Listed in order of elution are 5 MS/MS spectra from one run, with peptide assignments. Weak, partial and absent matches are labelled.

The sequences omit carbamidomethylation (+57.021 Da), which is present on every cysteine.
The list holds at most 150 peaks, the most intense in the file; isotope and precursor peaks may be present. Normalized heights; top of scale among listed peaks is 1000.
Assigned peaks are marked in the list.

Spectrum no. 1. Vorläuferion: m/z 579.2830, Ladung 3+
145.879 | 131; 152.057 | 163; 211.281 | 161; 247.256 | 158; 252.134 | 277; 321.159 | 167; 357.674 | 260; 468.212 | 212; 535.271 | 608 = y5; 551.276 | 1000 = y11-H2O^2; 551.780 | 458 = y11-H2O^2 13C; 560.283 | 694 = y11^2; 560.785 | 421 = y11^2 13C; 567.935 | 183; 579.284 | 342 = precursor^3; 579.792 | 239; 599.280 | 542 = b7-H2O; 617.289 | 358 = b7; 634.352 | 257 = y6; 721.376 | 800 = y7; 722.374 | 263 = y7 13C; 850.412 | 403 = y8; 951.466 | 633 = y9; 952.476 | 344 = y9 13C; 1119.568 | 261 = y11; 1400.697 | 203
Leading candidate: QTTSAGAPATESVTASEK
Match confidence: 90%
Calculated mass: 1734.8272 Da | Source protein: RNA-binding protein KhpB (khpB, A0A0D8FT43) | Location: 73-90 | Organism: Ferrimicrobium acidiphilum | Residues whose order the peaks leave open: Q1-A7, P8-A9, T14-K18

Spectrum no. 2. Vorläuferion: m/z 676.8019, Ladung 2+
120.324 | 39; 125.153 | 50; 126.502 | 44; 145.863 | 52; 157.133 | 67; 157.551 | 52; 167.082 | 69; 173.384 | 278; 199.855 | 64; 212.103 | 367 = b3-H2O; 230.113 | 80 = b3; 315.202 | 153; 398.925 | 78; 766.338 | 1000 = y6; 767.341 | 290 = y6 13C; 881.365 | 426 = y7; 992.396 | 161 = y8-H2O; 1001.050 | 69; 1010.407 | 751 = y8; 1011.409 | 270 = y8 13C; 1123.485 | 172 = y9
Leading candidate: ASAIEDPYDTDR
Match confidence: 90%
Calculated mass: 1351.5892 Da | Source protein: Benzoyl-CoA oxygenase component B (boxB, A0A0D8FYF5) | Location: 266-277 | Organism: Ferrimicrobium acidiphilum | Residues whose order the peaks leave open: A1-A3, P7-R12

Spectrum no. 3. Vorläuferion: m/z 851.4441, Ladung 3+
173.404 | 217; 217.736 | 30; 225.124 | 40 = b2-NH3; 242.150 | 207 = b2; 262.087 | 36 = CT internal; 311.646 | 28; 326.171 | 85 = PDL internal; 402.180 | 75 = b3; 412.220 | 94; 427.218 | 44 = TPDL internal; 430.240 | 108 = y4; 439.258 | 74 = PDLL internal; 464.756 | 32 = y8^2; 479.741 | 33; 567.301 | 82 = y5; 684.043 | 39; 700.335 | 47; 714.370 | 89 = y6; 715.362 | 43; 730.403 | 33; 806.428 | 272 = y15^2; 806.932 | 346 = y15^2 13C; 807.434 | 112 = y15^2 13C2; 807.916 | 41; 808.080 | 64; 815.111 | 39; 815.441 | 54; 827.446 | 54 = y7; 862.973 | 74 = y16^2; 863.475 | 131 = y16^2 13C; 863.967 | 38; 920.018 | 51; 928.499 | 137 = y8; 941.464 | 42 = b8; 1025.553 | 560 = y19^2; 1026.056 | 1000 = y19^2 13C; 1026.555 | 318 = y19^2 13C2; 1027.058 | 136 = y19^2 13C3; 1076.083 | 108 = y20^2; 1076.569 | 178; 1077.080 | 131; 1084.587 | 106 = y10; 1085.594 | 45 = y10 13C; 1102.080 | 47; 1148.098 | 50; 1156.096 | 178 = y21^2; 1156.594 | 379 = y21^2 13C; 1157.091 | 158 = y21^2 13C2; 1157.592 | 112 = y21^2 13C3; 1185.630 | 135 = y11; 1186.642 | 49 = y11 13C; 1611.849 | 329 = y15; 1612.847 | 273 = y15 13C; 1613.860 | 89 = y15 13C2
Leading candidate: IQCTPDLLPTDITGVTIFHPGTR
Match confidence: 99%
Calculated mass: 2551.3105 Da | Source protein: ATPase family associated with various cellular activities (AAA) (FEAC_27650, A0A0D8FQC2) | Location: 72-94 | Organism: Ferrimicrobium acidiphilum | Residues whose order the peaks leave open: I1-Q2, P5-L7, P9-I12, G14-V15, P20-R23

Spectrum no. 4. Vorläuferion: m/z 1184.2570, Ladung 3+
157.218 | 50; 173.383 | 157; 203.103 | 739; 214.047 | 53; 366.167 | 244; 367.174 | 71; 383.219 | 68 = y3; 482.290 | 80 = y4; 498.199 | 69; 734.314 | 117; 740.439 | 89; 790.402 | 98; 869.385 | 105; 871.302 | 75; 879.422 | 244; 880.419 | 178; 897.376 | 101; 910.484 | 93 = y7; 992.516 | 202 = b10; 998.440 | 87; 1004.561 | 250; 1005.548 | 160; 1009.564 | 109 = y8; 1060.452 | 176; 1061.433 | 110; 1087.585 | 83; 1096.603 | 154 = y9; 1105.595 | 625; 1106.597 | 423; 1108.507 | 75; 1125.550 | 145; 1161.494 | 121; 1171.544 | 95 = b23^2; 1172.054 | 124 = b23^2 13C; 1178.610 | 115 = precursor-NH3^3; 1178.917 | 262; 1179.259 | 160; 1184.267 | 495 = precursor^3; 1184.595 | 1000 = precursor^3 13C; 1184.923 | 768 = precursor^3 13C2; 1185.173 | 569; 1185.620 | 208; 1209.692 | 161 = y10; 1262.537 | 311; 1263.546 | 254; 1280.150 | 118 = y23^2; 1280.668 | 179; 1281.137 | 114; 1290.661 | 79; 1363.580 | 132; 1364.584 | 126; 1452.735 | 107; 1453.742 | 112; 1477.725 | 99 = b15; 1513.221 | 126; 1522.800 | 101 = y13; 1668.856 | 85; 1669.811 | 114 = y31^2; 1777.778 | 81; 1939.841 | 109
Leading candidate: LVNLSAAEGHPASVMDMSFANQALSVEWLVAHR
Match confidence: 90%
Calculated mass: 3549.7497 Da | Source protein: Adenosylhomocysteinase (ahcY, A0A0D8FXT6) | Location: 344-376 | Organism: Ferrimicrobium acidiphilum | Residues whose order the peaks leave open: L1-V2, N3-H10, P11-M15, D16-A20, N21-A23, E27-L29, A31-R33

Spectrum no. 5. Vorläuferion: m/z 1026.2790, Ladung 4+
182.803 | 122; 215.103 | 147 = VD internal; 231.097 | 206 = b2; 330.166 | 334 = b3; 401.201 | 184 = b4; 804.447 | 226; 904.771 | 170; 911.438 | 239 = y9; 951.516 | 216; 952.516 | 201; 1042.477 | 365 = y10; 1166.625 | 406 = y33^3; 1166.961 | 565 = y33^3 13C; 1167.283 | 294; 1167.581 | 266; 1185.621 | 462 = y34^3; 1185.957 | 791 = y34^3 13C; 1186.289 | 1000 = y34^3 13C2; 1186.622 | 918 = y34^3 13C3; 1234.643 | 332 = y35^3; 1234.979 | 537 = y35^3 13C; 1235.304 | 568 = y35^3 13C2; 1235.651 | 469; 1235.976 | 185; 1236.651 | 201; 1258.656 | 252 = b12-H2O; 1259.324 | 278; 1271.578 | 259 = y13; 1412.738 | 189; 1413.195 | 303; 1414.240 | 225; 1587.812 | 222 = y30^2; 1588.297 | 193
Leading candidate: TEVAFGPLLNYALELSGVDKPQLLYVGTAMGDEAGHGLR
Match confidence: 60%

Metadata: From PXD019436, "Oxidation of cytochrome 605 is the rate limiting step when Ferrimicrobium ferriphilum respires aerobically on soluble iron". The specimen is from Ferrimicrobium acidiphilum DSM 19497. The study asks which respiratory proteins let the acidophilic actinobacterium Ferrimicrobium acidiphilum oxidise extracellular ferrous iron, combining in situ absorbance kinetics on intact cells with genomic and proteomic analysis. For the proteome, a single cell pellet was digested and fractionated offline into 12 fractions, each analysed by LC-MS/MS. Experimental condition: strain: DSM 19497; material: cells. The protease used was trypsin. Note that the data were acquired on Orbitrap Fusion with HCD fragmentation.